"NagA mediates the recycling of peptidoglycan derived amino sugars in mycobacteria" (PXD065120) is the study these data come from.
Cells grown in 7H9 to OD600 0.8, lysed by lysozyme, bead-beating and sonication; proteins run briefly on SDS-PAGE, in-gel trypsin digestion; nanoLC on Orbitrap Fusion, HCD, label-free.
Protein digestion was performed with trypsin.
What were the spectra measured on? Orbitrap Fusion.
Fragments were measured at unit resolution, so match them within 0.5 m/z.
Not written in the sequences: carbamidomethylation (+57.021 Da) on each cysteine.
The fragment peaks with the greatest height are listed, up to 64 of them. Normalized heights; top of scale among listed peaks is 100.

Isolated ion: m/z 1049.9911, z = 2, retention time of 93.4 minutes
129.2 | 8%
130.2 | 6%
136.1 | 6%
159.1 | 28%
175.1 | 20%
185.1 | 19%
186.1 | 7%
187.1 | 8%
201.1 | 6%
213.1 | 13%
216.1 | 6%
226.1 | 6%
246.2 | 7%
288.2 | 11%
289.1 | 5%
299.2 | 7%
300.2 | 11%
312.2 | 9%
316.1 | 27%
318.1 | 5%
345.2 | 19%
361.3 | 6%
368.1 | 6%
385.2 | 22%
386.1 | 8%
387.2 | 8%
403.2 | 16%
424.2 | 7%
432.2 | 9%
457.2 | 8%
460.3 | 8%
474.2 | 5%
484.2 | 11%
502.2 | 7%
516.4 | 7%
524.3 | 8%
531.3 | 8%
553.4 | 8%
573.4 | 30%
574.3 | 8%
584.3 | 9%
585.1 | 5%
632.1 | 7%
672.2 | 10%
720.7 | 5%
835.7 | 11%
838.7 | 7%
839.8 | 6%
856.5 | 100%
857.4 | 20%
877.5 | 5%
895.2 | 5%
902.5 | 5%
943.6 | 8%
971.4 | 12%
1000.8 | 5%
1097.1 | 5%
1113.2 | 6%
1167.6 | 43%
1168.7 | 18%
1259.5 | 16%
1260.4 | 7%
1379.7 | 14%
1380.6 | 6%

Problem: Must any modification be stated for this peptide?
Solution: None.

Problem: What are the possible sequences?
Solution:
1) WESVMSPDPVDPADLDVAR - very strong

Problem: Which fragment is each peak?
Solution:
175.1 y1
246.2 y2
345.2 y3
460.3 y4
573.4 y5
856.5 y8
971.4 y9
1167.6 y11
584.3 y11²⁺
1379.7 y13
316.1 b2
403.2 b3
502.2 b4
299.2 b2-NH3
385.2 b3-H2O
484.2 b4-H2O
288.2 a2
474.2 a4
386.1 b3-H2O M+1
574.3 y5 M+1
857.4 y8 M+1
1168.7 y11 M+1
1380.6 y13 M+1

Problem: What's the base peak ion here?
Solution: What appears at m/z 856.5 is y8, namely the last 8 residues (PADLDVAR), charge 1+.